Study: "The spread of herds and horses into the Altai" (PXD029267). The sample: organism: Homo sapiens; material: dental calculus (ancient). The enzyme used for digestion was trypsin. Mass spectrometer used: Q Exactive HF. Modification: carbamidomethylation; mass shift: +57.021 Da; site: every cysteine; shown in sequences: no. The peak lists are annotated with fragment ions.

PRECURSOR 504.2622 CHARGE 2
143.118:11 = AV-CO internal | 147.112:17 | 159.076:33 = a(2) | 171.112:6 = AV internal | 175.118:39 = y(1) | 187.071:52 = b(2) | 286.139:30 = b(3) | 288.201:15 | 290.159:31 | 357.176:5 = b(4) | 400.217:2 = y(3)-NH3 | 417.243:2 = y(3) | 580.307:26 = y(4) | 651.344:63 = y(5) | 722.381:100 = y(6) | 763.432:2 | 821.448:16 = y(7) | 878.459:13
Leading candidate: DAVAAYLER (99%)
PTMs: none | Monoisotopic mass: 1006.5084 Da | Precursor neutral mass: 1006.510 Da | Residues whose order the peaks leave open: D1-A2, L7-E8